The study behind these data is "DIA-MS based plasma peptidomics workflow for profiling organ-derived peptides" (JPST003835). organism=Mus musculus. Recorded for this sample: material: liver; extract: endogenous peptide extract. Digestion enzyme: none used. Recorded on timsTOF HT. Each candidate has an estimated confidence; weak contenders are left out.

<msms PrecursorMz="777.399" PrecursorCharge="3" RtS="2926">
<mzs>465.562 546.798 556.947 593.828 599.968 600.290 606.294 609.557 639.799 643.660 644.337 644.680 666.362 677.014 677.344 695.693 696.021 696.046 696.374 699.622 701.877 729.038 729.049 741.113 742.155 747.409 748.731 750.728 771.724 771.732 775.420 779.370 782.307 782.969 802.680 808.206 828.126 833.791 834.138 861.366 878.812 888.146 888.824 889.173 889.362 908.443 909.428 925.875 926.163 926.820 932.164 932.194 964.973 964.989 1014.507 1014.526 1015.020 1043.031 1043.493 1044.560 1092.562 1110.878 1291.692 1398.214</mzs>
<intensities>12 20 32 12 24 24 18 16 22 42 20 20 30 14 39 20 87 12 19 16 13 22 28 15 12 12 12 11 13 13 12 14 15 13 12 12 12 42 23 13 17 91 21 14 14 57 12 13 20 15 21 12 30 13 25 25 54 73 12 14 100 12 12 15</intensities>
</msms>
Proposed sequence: SRYEEFMVHVPPITELVGVQ (good)
Modified residues: none
Chemical formula: C106H164N26O31S
Theoretical neutral mass: 2329.1777 Da
Matched intensity: 20%
Bonds covered: 6 of 19
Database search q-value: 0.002
From protein: Fatty acid desaturase 6 (Fads6, Q80UG1)
Observed mass: 2329.175 Da
Residues whose order the peaks leave open: S1-V10, P11-E15
Annotation: 1092.56 -> b19^2, 1043.03 -> b18^2, 908.44 -> b15^2, 1014.51 -> b17^2, 639.80 -> b10^2, 964.99 -> b16^2, 771.72 -> precursor-NH3^3